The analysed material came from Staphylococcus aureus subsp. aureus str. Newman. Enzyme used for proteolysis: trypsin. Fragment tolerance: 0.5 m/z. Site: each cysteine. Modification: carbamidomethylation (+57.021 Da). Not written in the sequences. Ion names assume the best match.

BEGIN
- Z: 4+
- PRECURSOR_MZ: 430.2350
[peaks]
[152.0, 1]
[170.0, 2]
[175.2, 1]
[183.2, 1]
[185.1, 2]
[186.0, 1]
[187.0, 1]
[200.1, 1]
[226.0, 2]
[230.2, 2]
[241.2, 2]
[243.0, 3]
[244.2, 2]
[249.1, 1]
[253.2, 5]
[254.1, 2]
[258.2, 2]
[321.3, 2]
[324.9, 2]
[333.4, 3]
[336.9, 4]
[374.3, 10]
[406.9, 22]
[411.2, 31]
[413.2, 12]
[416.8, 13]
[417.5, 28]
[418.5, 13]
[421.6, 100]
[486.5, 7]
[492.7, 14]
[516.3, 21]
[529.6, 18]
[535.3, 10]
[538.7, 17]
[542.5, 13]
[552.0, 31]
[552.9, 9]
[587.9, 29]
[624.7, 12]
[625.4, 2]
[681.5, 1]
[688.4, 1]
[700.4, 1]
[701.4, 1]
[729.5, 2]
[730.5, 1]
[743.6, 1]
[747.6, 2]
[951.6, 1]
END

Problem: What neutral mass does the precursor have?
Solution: 1716.911 Da = 4 × (m/z − 1.00728).

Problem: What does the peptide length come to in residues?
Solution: Length: 14 residues.

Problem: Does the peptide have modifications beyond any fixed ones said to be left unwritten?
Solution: Yes, the peptide is modified: a heavy SILAC label on K7, a heavy SILAC label on K12 and a heavy SILAC label on K14.

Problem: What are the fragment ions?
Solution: 226.0 -> b2-NH3, 243.0 -> b2, 253.2 -> y4^2, 374.3 -> y6^2, 411.2 -> y10-H2O^3, 486.5 -> b8^2, 492.7 -> y12^3, 535.3 -> y13^3, 624.7 -> y10^2

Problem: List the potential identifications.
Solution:
1. NQNISYK[+8.0142]DLEDK[+8.0142]VK[+8.0142] (secure, 99%)

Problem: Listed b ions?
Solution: b2 and b8.